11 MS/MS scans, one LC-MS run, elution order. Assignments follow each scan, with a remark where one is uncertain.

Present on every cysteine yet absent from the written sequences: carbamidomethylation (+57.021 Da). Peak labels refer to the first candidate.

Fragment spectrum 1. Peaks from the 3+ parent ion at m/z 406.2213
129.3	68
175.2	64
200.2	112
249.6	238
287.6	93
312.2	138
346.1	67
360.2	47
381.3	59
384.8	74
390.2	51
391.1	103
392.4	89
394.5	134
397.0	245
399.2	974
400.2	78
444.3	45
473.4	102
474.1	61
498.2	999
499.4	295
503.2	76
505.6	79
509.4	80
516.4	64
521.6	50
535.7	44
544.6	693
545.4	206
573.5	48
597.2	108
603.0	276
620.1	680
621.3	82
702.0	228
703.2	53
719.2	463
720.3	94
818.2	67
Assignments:
m/z 175.2: y1 +R
m/z 312.2: y2 +H
m/z 399.2: y3 +S
m/z 498.2: y4 +V
m/z 249.6: y4²⁺
m/z 597.2: y5 +V
m/z 509.4: y9²⁺
m/z 544.6: y10²⁺ +A
m/z 129.3: b3²⁺ +KAG
m/z 620.1: b6 +YT[+27.9949]A
m/z 719.2: b7 +V
m/z 360.2: b7²⁺
m/z 818.2: b8 +V
m/z 521.6: b10²⁺ +SH
m/z 390.2: y7-H2O²⁺
m/z 535.7: y10-H2O²⁺
m/z 444.3: b9-H2O²⁺
m/z 200.2: b2 or y3²⁺
m/z 400.2: y3 13C
m/z 499.4: y4 13C
m/z 720.3: b7 13C
Suggested sequence: KAGYT[+27.9949]AVVSHR - 80%

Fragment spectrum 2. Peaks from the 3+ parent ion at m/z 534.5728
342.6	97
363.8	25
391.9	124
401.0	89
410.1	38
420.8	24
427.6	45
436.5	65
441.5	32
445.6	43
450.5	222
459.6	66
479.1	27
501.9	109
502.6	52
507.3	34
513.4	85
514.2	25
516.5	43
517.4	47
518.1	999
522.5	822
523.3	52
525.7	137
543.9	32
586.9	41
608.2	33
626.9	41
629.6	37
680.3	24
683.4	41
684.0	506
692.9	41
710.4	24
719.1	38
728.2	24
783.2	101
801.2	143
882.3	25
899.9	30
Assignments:
m/z 684.0: y6
m/z 342.6: y6²⁺
m/z 783.2: y7 +V
m/z 391.9: y7²⁺
m/z 680.3: y12²⁺
m/z 410.1: b7²⁺
m/z 459.6: b8²⁺ +V
m/z 801.2: b7-H2O
m/z 401.0: b7-H2O²⁺
m/z 450.5: b8-H2O²⁺
Suggested sequence: ELRDM[+15.9949]TGVGMM[+31.9898]DAK - 55%; alternatively ELRDM[+15.9949]TGVGM[+31.9898]MDAK - 30%

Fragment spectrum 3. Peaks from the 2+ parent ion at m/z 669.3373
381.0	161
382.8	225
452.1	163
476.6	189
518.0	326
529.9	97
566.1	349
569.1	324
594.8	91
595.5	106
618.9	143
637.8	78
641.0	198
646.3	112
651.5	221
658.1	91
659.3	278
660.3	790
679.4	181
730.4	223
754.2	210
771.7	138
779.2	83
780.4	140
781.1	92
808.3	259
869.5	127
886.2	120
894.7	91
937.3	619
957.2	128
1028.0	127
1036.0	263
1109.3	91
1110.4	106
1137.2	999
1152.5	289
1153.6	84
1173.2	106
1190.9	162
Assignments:
m/z 381.0: y3 +AM[+31.9898]K
m/z 452.1: y4 +A
m/z 566.1: y5 +N
m/z 679.4: y6 +I
m/z 808.3: y7 +E
m/z 937.3: y8 +E
m/z 1137.2: y10 +TV
m/z 569.1: y10²⁺
m/z 618.9: y11²⁺ +V
m/z 529.9: b5
m/z 659.3: b6 +E
m/z 886.2: b8 +IN
m/z 957.2: b9 +A
m/z 754.2: b7-H2O
m/z 660.3: parent-H2O²⁺
Suggested sequence: TVTVEEINAAM[+31.9898]K - 90%
Modifications: dioxidation on M11
Theoretical neutral mass: 1336.6544 Da
Bond coverage: 8 of 11

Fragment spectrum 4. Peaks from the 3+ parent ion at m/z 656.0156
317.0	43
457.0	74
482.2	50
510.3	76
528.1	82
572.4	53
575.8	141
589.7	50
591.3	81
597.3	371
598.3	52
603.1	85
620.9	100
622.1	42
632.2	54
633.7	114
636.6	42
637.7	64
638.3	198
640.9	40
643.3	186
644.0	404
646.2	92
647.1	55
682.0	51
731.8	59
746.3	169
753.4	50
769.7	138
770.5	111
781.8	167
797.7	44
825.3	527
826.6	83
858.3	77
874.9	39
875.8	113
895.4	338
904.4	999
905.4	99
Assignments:
m/z 575.8: y10²⁺
m/z 682.0: y12²⁺ +VL
m/z 746.3: y13²⁺ +Q[+0.9840]
m/z 825.3: y15²⁺ +SA
m/z 875.8: y16²⁺ +T
m/z 904.4: y17²⁺ +G
m/z 317.0: b4
Suggested sequence: SAGTSAQ[+0.9840]VLGQEGKYTLVR - 80%

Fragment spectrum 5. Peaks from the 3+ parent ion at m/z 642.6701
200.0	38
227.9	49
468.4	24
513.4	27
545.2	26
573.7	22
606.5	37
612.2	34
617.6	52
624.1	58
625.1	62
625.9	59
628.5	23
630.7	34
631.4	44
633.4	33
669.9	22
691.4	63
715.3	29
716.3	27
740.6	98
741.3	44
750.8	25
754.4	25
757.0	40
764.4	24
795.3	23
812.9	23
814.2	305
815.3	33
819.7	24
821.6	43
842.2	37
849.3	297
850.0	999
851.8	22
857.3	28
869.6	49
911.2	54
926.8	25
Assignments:
m/z 691.4: y13²⁺
m/z 740.6: y14²⁺ +V
m/z 814.2: y15²⁺ +F
m/z 850.0: y16²⁺ +A
m/z 545.2: b5
m/z 715.3: b14²⁺
Suggested sequence: NIAFVSASLSNPIN[+0.9840]GQHR - 45%; alternatively NIAFVSASLSN[+0.9840]PINGQHR - 35%

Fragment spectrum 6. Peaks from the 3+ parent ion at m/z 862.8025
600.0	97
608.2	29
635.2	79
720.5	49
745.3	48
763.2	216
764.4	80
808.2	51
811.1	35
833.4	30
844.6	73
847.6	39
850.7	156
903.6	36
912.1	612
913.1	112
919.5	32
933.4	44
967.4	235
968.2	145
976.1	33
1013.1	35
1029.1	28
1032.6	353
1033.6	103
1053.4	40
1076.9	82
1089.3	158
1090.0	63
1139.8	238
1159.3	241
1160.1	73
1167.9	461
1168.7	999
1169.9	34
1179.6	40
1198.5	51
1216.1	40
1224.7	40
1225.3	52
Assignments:
m/z 1198.5: y10
m/z 600.0: y10²⁺
m/z 912.1: y16²⁺
m/z 976.1: y17²⁺ +Q
m/z 1032.6: y18²⁺ +L
m/z 1089.3: y19²⁺ +L
m/z 1139.8: y20²⁺ +T
m/z 1167.9: y21²⁺ +G
m/z 1224.7: y22²⁺ +L
m/z 635.2: b6
m/z 763.2: b7 +Q
m/z 745.3: b7-H2O
m/z 967.4: y17-NH3²⁺ or y17-H2O²⁺
m/z 764.4: b7 13C
Suggested sequence: HLGTLLQPPSVEDAENFPPLVRR at M+1 - 90%
Modifications: none
Theoretical neutral mass: 2584.3762 Da
Bond coverage: 8 of 22

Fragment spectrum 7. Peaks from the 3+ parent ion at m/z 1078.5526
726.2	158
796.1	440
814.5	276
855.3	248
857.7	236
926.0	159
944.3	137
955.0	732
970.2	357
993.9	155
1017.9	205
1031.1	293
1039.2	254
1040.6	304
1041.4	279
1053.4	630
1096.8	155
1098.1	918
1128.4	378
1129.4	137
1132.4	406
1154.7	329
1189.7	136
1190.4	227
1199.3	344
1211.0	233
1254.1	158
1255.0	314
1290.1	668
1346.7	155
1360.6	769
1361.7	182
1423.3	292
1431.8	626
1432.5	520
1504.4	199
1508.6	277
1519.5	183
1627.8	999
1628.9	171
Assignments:
m/z 726.2: y8
m/z 855.3: y9 +E
m/z 970.2: y10 +D
m/z 1128.4: y12 +SA
m/z 1199.3: y13 +A
m/z 1346.7: y14 +F
m/z 1504.4: y16 +GT
m/z 857.7: y18²⁺ +PI
m/z 1040.6: y21²⁺ +DHL
m/z 1098.1: y22²⁺ +N[+0.9840]
m/z 1154.7: y23²⁺ +L
m/z 1211.0: y24²⁺ +L
m/z 1431.8: y28²⁺
m/z 955.0: y28³⁺
m/z 1039.2: b10
m/z 1519.5: b14
m/z 944.3: b18²⁺
m/z 1017.9: b19²⁺ +F
m/z 1053.4: b20²⁺ +A
m/z 1096.8: b21²⁺ +S
m/z 1132.4: b22²⁺ +A
m/z 1190.4: b23²⁺ +D
m/z 1255.0: b24²⁺ +E
m/z 1290.1: b25²⁺ +A
m/z 1508.6: b30²⁺
m/z 1129.4: y12 13C
Suggested sequence: AALDPESELLN[+0.9840]DHLPIGTFASADEAPAVAVAK - 90%
Modifications: deamidation on N11
Theoretical neutral mass: 3232.6140 Da
Bond coverage: 16 of 31

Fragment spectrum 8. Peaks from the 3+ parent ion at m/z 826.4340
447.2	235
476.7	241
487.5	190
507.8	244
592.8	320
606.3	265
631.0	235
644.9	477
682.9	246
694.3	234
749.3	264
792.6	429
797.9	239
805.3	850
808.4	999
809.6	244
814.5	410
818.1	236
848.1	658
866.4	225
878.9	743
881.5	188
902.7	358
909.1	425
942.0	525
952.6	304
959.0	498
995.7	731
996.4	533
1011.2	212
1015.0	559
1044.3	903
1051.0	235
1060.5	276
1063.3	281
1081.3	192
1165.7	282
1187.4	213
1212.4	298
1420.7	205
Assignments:
m/z 447.2: y4
m/z 881.5: b8
m/z 606.3: b11²⁺ +MQA
m/z 902.7: b17²⁺
m/z 959.0: b18²⁺ +L
m/z 1051.0: b20²⁺ +IA
m/z 1165.7: b22²⁺ +QT
Suggested sequence: IVLAQLQDMQAGDFSDALIAQTK at M+1 - 60%

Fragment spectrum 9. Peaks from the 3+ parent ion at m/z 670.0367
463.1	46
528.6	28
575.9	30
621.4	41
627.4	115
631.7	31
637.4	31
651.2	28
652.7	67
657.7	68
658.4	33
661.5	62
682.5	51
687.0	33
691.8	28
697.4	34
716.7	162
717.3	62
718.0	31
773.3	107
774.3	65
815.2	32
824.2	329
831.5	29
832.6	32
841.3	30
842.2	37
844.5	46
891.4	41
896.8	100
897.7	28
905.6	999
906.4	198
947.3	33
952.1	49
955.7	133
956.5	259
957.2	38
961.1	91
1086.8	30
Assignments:
m/z 528.6: y4
m/z 652.7: y11²⁺
m/z 716.7: y12²⁺ +E
m/z 773.3: y13²⁺ +I
m/z 824.2: y14²⁺ +T
m/z 905.6: y15²⁺ +Y
m/z 955.7: y16²⁺ +T
m/z 463.1: b4
m/z 896.8: y15-H2O²⁺
Suggested sequence: PTYTIEEFVASLEKPRK - 99%
Modifications: none
Theoretical neutral mass: 2007.0677 Da
Bond coverage: 7 of 16

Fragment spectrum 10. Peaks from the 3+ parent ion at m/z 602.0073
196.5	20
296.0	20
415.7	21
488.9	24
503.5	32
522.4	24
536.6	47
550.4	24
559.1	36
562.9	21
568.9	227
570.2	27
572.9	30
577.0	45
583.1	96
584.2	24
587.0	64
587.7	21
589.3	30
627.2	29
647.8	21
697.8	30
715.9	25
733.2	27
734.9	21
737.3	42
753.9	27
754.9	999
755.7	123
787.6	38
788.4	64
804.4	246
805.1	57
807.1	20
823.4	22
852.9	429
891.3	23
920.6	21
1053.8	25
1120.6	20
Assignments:
m/z 589.3: y5
m/z 1053.8: y9
m/z 754.9: y14²⁺
m/z 804.4: y15²⁺ +V
m/z 559.1: b11²⁺
m/z 852.9: y16²⁺ or b9
Suggested sequence: VPVPTGSLTELVTVLEK with a sodium ion in place of a proton (+21.982 Da); the site is not settled - 40%

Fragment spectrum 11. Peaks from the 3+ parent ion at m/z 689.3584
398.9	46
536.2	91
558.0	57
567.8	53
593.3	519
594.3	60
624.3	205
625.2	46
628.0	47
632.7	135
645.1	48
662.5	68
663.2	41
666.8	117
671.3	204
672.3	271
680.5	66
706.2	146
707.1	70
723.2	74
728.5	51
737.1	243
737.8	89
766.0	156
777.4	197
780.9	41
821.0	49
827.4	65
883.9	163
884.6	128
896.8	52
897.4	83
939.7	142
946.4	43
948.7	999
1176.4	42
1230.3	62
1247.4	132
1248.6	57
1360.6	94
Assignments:
m/z 536.2: y4
m/z 593.3: y5 +G
m/z 706.2: y6 +L
m/z 777.4: y14²⁺
m/z 827.4: y15²⁺ +V
m/z 883.9: y16²⁺ +N
m/z 948.7: y17²⁺ +E
m/z 1176.4: b11
m/z 1247.4: b12 +A
m/z 624.3: b12²⁺
m/z 1360.6: b13 +I
m/z 737.1: b14²⁺ +L
m/z 766.0: b15²⁺ +G
m/z 897.4: b17²⁺ +FD
m/z 946.4: b18²⁺ +V
m/z 728.5: b14-H2O²⁺
m/z 672.3: b13-H2O²⁺ or b13-NH3²⁺
m/z 594.3: y5 13C
m/z 707.1: y6 13C
Suggested sequence: AVENVNDIIADAILGFDVR + a sodium ion in place of a proton (+21.982 Da) (site open) - 90%

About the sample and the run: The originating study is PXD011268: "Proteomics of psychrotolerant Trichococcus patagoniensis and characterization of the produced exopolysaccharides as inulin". Taxon: Trichococcus patagoniensis. The sample: strain: DSM 18806T; material: cells; treatment: growth at 0 °C; extract: French press lysate, in-gel tryptic digest; fraction: gel slice c. The protease used was trypsin. MS instrument: LTQ Orbitrap | fragmentation: CID. The fragment scans are low resolution (about ±0.5 m/z).